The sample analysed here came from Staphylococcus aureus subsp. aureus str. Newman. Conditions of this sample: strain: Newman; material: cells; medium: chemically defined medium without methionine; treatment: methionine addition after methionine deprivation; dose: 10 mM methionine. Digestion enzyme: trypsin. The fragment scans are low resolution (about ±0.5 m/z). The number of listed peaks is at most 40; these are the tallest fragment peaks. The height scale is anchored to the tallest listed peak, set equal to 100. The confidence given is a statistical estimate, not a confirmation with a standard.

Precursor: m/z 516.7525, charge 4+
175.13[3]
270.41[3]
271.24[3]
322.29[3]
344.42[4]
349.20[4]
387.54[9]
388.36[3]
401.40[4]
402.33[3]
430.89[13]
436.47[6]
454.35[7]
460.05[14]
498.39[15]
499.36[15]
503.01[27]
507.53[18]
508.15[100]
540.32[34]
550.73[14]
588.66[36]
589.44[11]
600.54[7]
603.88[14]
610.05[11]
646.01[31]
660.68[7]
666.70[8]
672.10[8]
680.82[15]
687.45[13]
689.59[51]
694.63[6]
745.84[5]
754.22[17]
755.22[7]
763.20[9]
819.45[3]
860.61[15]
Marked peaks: 689.59 y10^2+; 588.66 y8^2+; 540.32 b4; 646.01 y9^2+; 507.53 y7^2+; 754.22 y11-18^2+ or y11-17^2+; 680.82 y10-17^2+ or y10-18^2+; 460.05 y10^3+; 687.45 b5; 430.89 y9^3+; 387.54 b6^2+ or y8-17^3+; 763.20 y11^2+; 344.42 b5^2+; 175.13 y1; 322.29 y2
Best hit: [Carbamidomethyl]-HTPFFSNYRPQFYFR
Estimated confidence: 0.60
Other candidates: H[Carbamidomethyl]TPFFSNYRPQFYFR [0.15]
Same sequence; the site is what is uncertain.